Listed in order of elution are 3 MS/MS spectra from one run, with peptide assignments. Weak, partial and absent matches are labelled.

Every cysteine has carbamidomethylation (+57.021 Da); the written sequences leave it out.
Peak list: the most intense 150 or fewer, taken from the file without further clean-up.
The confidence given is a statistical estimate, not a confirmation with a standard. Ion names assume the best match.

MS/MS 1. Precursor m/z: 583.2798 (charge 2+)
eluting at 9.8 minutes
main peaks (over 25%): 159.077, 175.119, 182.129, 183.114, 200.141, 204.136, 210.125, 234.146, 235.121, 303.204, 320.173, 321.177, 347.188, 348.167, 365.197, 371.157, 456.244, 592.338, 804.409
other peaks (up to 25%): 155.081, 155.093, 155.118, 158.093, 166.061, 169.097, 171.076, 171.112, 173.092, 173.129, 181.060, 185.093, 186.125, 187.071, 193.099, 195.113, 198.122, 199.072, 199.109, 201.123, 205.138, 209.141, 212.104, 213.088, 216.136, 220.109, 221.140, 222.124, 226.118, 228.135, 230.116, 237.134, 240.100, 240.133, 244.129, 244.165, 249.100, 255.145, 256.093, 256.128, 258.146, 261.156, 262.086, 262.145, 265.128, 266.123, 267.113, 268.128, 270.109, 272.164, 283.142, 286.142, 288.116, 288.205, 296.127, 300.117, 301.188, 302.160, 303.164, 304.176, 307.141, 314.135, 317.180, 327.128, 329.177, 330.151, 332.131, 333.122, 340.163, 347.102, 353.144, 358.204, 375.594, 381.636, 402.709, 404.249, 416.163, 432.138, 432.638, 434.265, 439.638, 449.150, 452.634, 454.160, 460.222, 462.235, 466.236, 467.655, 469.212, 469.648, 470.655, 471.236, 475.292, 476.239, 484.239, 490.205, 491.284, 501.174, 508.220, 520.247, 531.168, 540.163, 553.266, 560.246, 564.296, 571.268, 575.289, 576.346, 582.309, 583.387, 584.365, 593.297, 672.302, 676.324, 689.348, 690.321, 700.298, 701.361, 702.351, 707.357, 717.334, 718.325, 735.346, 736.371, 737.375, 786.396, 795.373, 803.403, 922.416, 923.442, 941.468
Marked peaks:
- y2 +GK, 204.136
- y3 +V, 303.204
- y4 +T, 404.249
- y5 +A, 475.292
- y6 +T, 576.346
- y7 +C, 736.371
- y9 +GE, 922.416
- b3 +AAT, 244.129
- y2-H2O, 186.125
- b3-H2O, 226.118
- b4-H2O, 283.142
- a3, 216.136
- y2 M+1, 205.138
- y7 M+1, 737.375
Ranked matches:
* AATGECTATVGK [highly likely]
PTMs: only the fixed ones
Formula: C46H80N14O19S
Calculated mass: 1164.5445 Da
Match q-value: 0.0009
From protein: Kininogen-1 (KNG1, P01042)
Residues: 102-113

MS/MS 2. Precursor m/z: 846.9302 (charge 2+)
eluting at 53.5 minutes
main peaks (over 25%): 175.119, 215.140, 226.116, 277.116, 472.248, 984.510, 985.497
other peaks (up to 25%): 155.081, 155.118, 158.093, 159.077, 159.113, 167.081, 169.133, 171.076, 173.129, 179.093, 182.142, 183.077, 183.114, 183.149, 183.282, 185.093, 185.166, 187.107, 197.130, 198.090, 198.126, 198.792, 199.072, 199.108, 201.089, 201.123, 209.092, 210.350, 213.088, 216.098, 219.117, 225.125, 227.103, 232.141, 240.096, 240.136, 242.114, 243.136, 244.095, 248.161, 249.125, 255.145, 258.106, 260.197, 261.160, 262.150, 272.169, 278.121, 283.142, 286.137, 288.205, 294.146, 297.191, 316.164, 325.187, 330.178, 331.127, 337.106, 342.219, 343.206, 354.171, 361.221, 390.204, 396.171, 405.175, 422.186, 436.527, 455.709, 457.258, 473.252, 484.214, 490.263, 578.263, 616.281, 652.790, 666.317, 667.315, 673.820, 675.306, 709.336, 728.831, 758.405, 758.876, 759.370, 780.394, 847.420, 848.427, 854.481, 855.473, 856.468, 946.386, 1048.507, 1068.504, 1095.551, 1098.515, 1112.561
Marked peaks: -
Ranked matches: no reliable match

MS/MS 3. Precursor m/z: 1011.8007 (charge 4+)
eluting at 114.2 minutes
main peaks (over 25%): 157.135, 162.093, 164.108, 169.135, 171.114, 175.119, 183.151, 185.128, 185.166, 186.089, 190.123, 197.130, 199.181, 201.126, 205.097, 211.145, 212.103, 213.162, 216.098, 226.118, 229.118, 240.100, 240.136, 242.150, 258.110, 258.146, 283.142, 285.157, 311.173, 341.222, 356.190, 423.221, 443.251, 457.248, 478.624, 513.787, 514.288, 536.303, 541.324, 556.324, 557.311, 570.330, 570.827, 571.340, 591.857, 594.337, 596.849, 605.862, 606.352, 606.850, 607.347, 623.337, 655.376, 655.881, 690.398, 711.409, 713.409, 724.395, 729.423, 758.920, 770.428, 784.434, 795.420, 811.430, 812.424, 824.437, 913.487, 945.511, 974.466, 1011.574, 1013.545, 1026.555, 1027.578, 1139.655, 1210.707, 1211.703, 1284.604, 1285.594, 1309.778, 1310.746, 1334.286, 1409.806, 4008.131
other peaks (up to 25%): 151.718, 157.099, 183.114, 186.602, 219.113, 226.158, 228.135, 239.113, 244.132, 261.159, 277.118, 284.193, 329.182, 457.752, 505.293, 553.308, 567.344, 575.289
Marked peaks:
- y3 +FEK, 423.221
- y4 +I, 536.303
- y5 +S, 623.337
- y6 +T, 724.395
- y7 +S, 811.430
- y8 +Y, 974.466
- y10 +FY, 1284.604
- b5, 575.289
- b8 +QPI, 913.487
- b8^2, 457.248
- b9 +L, 1026.555
- b9^2, 513.787
- b10 +I, 1139.655
- b10^2, 570.330
- b11 +A, 1210.707
- b11^2, 605.862
- b12 +V, 1309.778
- b12^2, 655.376
- y2-H2O, 258.146
- b11-H2O^2, 596.849
- a2, 157.099
- a3, 228.135
- int IAV, 284.193
- int QLS-H2O, 311.173
- int QLS, 329.182
- int GINA, 356.190
- b8^2 M+1, 457.752
- b9^2 M+1, 514.288
- b10^2 M+1, 570.827
- b12^2 M+1, 655.881
- b11 M+1, 1211.703
Ranked matches:
* SPAYRQPILIAVVLQLSQQLSGINAVFYYSTSIFEK [highly likely]
PTMs: none
Formula: C189H295N45O53
Calculated mass: 4043.1772 Da
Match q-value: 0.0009
From protein: Solute carrier family 2, facilitated glucose transporter member 1 (SLC2A1, P11166)
Residues: 265-300

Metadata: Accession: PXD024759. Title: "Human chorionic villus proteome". Source species: Homo sapiens. Sample conditions: material: chorionic villus. Enzyme used for proteolysis: trypsin. Instrument: Q Exactive.